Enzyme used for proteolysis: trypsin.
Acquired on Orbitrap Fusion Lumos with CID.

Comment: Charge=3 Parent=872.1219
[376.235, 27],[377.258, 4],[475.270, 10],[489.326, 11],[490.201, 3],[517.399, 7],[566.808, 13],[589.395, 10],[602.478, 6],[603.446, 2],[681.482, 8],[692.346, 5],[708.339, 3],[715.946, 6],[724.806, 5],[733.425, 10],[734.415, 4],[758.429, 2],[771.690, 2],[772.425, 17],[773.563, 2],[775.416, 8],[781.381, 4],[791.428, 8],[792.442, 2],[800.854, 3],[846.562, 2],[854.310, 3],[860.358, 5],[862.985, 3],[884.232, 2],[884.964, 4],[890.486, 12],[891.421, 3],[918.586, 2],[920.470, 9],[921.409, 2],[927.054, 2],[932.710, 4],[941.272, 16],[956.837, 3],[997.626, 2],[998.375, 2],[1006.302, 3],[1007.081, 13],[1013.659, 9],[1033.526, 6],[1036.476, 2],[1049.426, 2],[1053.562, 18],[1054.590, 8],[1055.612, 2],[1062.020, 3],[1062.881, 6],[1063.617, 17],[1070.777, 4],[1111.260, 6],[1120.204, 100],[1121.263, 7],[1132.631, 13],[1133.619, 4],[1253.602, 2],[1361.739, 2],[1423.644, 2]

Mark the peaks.
589.395 [y3], 890.486 [y5], 1053.562 [y6], 692.346 [b5], 791.428 [b6], 920.470 [b7], 1033.526 [b8], 1132.631 [b9], 1361.739 [b11], 758.429 [y4-NH3], 792.442 [b6 isotope], 1133.619 [b9 isotope]

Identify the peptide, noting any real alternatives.
#1 [TMT6plex]-GGNYAVELVNDSLYDWNVK[TMT6plex], confident

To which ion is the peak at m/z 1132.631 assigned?
It is b9 at m/z 1132.631: the first 9 residues (GGNYAVELV), charge 1+.

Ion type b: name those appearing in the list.
b5, b6, b7, b8, b9 and b11.